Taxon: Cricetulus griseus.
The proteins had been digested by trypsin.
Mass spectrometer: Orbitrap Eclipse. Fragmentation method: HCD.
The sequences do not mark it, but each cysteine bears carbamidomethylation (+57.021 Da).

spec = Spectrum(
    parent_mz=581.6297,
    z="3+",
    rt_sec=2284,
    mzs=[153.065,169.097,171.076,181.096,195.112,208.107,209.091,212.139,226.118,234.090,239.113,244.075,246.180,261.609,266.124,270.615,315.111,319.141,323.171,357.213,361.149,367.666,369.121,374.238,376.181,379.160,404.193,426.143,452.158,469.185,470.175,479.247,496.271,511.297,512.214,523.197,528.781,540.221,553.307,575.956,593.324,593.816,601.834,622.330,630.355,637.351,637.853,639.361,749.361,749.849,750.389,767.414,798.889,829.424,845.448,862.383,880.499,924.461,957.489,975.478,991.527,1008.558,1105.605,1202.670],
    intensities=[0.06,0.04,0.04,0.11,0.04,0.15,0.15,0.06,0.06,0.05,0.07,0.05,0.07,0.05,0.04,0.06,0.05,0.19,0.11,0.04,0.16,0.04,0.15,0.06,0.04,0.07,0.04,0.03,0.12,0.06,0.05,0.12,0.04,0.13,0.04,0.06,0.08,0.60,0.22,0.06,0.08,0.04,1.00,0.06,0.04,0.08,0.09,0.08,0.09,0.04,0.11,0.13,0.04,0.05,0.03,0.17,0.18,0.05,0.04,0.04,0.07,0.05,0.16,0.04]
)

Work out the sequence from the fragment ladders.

Neutral precursor mass: 1741.867 Da, from m/z 581.6297 at charge 3+.

y ladder from the C-terminus, baseline water + proton = 19.018:
y2 246.180: +227.162 = a mass that would fit K + V
y3 374.238: +128.058 = Q
y4 511.297: +137.059 = H
y5 639.361: +128.064 = Q
y6 767.414: +128.053 = Q
y7 880.499: +113.085 = L/I
y8 1008.558: +128.059 = Q
y9 1105.605: +97.047 = P
y10 1202.670: +97.065 = P
Delta mass, final y ion to intact peptide (MH+): 540.20 = a stretch that the mass alone does not identify

Start at 1.007 (a proton) and follow the b series from the N-terminus:
b2 209.091: +208.084 = a mass that would fit A + H
b3 369.121: +160.030 = C(+57.02)
b4 470.175: +101.054 = T

Given the precursor mass, the b ion at 470.175 and the y ion at 1202.670 break bonds that are 71.04 apart: A

From these steps alone: [gap 208.084]CTAPPQLQQHQ[gap 227.162]. I and L are not distinguished.

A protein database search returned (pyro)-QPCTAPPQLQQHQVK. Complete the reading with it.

(pyro)-QP accounts for the 208.084 gap (calc. 208.085).
VK accounts for the 227.162 gap (calc. 227.163).
The peptide's calculated mass is 1741.857 Da.

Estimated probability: 90%
Peak labels:
AP internal 169.097
a2 181.096
PP internal 195.112
b2 209.091
PQ internal 226.118
y2 246.180
QH internal 266.124
PPQ internal 323.171
y3-NH3 357.213
b3 369.121
y3 374.238
b4-H2O 452.158
b4 470.175
y8-NH3^2+ 496.271
y4 511.297
b5-H2O 523.197
y9^2+ 553.307
p-NH3^3+ 575.956
y10-NH3^2+ 593.324
y10^2+ 601.834
y5-NH3 622.330
y11^2+ 637.351
y11^2+ 13C 637.853
y5 639.361
y6-NH3 750.389
y6 767.414
b14^2+ 798.889
y7 880.499
y8-NH3 991.527
y8 1008.558
y9 1105.605
y10 1202.670